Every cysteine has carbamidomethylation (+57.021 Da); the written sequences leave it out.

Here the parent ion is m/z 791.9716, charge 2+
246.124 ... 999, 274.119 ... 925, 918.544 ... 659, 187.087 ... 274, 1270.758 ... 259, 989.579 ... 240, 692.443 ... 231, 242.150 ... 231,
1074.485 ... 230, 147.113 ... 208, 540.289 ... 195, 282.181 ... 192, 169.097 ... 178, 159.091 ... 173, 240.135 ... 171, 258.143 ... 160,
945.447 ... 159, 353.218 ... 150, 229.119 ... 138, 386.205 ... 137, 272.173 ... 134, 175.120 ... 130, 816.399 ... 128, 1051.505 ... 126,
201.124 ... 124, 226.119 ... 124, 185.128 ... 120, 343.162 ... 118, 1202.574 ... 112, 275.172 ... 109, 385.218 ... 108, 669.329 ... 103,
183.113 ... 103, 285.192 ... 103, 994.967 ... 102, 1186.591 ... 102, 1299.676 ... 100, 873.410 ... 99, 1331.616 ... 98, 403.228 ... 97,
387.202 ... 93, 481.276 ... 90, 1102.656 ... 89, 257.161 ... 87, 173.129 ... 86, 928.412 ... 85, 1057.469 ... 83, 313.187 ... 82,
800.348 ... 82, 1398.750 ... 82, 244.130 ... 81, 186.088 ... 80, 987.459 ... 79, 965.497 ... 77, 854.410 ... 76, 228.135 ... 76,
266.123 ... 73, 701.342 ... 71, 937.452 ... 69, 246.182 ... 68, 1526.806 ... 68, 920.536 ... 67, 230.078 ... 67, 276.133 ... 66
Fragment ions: [(175.120, "y1"), (185.128, "b2"), (226.119, "int(GAP)"), (240.135, "int(APA)"), (242.150, "b3"), (272.173, "y2"), (282.181, "int(PAL)"), (285.192, "a4"), (313.187, "b4"), (353.218, "int(APAL)"), (481.276, "b6"), (692.443, "y6"), (918.544, "y8"), (989.579, "y9"), (1102.656, "y10"), (1270.758, "y12")]
Ranking:
* LAGAPALAPEPPLIPR: 99%
PTMs: none
Formula: C74H123N19O19
Matched intensity: 30%
Taxon: Rattus norvegicus
Precursor neutral mass: 1581.929 Da

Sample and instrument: The sample derives from Rattus norvegicus. Sample details: strain: Sprague-Dawley; material: liver; treatment: disulfiram; dose: 100 mg/kg body weight; medium: standard diet; time: 12 weeks. Cleaved with trypsin. MS instrument: Q Exactive | fragmentation: HCD.